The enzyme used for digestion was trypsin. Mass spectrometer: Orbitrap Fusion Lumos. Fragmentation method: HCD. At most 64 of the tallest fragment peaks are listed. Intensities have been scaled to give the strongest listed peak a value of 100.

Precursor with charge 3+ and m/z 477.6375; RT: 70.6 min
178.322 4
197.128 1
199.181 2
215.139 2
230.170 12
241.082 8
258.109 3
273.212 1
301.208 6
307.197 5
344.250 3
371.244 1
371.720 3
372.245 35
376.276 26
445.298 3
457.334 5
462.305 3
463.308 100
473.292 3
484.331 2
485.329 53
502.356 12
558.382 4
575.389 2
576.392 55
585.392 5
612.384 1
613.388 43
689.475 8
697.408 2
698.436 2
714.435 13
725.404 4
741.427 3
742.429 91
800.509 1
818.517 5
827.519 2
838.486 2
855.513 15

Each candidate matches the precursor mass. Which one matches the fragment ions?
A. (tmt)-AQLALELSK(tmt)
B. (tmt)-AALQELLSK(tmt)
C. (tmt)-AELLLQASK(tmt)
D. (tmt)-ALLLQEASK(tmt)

(B)
Per candidate, the matched b and y ions number 7 for A, 11 for B, 3 for C and 3 for D.

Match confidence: very strong, 99%
Peak annotations: {"376.276": "y1+", "463.308": "y2+", "576.392": "y3+", "689.475": "y4+", "818.517": "y5+", "301.208": "b1+", "372.245": "b2+", "485.329": "b3+", "613.388": "b4+", "742.429": "b5+", "855.513": "b6+", "445.298": "y2-H2O+", "558.382": "y3-H2O+", "800.509": "y5-H2O+", "725.404": "b5-NH3+", "838.486": "b6-NH3+", "273.212": "a1+", "344.250": "a2+", "457.334": "a3+", "585.392": "a4+", "714.435": "a5+", "827.519": "a6+", "258.109": "QE internal", "230.170": "cleaved tag"}